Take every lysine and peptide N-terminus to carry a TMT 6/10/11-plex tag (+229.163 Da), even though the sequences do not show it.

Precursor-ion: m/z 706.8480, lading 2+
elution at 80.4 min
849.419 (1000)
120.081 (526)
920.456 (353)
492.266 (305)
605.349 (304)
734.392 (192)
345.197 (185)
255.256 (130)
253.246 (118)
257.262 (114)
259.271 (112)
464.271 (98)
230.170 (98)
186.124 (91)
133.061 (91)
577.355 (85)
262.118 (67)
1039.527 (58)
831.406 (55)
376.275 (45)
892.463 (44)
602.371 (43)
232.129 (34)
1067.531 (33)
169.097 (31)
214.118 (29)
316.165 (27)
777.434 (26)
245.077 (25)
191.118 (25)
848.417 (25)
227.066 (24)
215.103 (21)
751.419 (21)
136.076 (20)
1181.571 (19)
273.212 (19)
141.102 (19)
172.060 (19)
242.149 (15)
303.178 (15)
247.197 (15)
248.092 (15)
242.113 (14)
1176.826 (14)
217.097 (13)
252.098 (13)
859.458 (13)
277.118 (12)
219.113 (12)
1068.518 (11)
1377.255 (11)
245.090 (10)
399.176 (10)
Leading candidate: DFLEDAFNVN
Confidence: 99%
Chemical formula: C61[13C]4H94N13[15N]O21; Calculated monoisotopic mass: 1411.6823 Da; Intensity explained: 78%; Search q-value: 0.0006; Neutral mass: 1411.681 Da; Peptide ends: one end was not made by the enzyme; Residues the ladder does not order: none
Fragment matches: 849.419: b5; 120.081: imm. F; 920.456: b6; 492.266: b2; 605.349: b3; 734.392: b4; 345.197: b1; 464.271: a2; 230.170: intact tag; 133.061: y1; 577.355: a3; 262.118: int FN; 1039.527: a7; 831.406: b5-H2O; 892.463: a6; 232.129: y2; 1067.531: b7; 214.118: y2-H2O; 245.077: int ED; 191.118: int AF-CO; 227.066: int ED-H2O; 215.103: y2-NH3; 1181.571: b8; 219.113: int AF

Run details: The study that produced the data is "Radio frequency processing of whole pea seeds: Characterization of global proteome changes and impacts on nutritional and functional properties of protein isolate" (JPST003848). The sample is from Lathyrus oleraceus subsp. oleraceus. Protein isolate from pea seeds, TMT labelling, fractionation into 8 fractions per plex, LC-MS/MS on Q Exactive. Protease used: trypsin. MS instrument: Q Exactive.